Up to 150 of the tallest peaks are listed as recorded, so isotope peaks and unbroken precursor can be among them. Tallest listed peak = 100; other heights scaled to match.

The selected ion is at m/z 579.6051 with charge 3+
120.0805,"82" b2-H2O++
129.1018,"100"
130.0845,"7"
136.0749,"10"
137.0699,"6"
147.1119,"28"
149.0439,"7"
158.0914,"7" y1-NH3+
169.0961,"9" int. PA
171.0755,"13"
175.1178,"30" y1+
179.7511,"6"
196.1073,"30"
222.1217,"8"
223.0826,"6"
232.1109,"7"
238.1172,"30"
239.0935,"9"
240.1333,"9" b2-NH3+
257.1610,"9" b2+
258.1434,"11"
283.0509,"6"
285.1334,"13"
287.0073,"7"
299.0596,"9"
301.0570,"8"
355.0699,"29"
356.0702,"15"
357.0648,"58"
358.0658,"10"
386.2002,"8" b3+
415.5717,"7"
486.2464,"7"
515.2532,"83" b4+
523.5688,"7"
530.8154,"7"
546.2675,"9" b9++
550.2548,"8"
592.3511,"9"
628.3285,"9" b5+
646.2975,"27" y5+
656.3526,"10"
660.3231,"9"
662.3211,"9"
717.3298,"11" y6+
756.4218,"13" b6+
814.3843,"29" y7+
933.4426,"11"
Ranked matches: {"KQEELKS[Phospho]PAMPQDR": "99%"}
Mods: phosphorylation on S7
Chemical formula: C69H118N21O27PS
Explained intensity: 39%
Protein: G kinase-anchoring protein 1 (gkap1, Q5M8L3)
Protein's organism: Xenopus tropicalis
Precursor neutral mass: 1735.793 Da
Order not fixed by the main ion series: K1-Q2, M10-D13

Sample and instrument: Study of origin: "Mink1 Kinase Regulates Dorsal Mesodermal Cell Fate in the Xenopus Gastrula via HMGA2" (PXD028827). Source organism: Xenopus tropicalis. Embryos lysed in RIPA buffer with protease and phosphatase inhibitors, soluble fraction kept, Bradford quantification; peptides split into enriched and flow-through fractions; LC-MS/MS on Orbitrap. Recorded for this sample: material: whole embryo lysate, soluble fraction; genotype: mink1 crispant; treatment: Cas9 with mink1 sgRNA injection; time: stage 12. Tandem mass spectra were obtained on LTQ Orbitrap Elite.